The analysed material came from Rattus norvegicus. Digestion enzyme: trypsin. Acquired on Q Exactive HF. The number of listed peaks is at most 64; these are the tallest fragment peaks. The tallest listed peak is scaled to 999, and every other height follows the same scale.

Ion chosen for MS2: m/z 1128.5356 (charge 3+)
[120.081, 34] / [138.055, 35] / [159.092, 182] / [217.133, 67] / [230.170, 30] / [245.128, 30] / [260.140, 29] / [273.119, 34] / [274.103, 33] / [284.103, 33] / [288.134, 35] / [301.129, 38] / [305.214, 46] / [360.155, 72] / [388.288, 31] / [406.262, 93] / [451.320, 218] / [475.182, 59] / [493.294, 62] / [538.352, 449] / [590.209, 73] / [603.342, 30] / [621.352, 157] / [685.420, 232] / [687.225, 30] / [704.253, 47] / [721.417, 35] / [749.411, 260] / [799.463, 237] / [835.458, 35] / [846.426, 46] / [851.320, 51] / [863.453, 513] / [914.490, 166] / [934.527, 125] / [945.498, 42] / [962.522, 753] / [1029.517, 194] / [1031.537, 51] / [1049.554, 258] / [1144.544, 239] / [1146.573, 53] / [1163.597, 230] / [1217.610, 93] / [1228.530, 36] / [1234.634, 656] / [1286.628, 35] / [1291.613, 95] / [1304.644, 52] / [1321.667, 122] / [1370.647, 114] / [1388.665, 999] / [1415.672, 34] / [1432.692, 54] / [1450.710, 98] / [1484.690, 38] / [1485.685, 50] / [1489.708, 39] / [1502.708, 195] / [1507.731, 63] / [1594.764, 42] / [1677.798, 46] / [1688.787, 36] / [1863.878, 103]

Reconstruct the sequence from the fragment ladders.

The precursor sits at m/z 1128.5356 with charge 3+, so the neutral mass is 3382.585 Da.

y series, read from the C-terminus, starting from water plus a proton (19.018):
y1 451.320: +432.302 = K(+304.21)
y2 538.352: +87.032 = S
y3 685.420: +147.068 = F
y4 799.463: +114.043 = N
y5 914.490: +115.027 = D
y6 1029.517: +115.027 = D
y7 1144.544: +115.027 = D
y8 1291.613: +147.069 = F
y9 1388.665: +97.052 = P
y10 1502.708: +114.043 = N
y11 1688.787: +186.079 = W
Intact peptide (MH+) less the final y ion: 1694.81 = an open gap

Start at 1.007 (a proton) and follow the b series from the N-terminus:
b1 406.262: +405.255 = T with the terminal +304.21
b2 493.294: +87.032 = S
b3 621.352: +128.058 = Q
b4 749.411: +128.059 = Q
b5 863.453: +114.042 = N
b6 962.522: +99.069 = V
b7 1049.554: +87.032 = S
b8 1163.597: +114.043 = N
b9 1234.634: +71.037 = A
b10 1321.667: +87.033 = S
b11 1450.710: +129.043 = E
b12 1507.731: +57.021 = G
b13 1594.764: +87.033 = S

Between the cleavages of b 1594.764 and y 1688.787, by the precursor mass: 101.05 = T

Peptide matched to the spectrum: (tmtpro)-TSQQNVSNASEGSTWNPFDDDNFSK(tmtpro), computed mass 3382.584 Da.

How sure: 99%
Explained peaks: [(120.081, "immonium F"), (159.092, "immonium W"), (217.133, "int. PF-CO"), (245.128, "int. PF"), (260.140, "int. TW-CO"), (273.119, "int. SNA"), (274.103, "int. SEG"), (288.134, "int. TW"), (301.129, "int. WN"), (305.214, "whole tag"), (360.155, "int. PFD"), (406.262, "b1"), (451.320, "y1"), (475.182, "int. PFDD"), (493.294, "b2"), (538.352, "y2"), (590.209, "int. PFDDD"), (603.342, "b3-H2O"), (621.352, "b3"), (685.420, "y3"), (704.253, "int. PFDDDN"), (721.417, "a4"), (749.411, "b4"), (799.463, "y4"), (835.458, "a5"), (846.426, "b5-NH3"), (863.453, "b5"), (914.490, "y5"), (934.527, "a6"), (945.498, "b6-NH3"), (962.522, "b6"), (1029.517, "y6"), (1031.537, "b7-H2O"), (1049.554, "b7"), (1144.544, "y7"), (1146.573, "b8-NH3"), (1163.597, "b8"), (1217.610, "b9-NH3"), (1234.634, "b9"), (1291.613, "y8"), (1304.644, "b10-NH3"), (1321.667, "b10"), (1370.647, "y9-H2O"), (1388.665, "y9"), (1432.692, "b11-H2O"), (1450.710, "b11"), (1484.690, "y10-H2O"), (1485.685, "y10-NH3"), (1489.708, "b12-H2O"), (1502.708, "y10"), (1507.731, "b12"), (1594.764, "b13"), (1677.798, "b14-H2O"), (1688.787, "y11"), (1863.878, "b15-H2O")]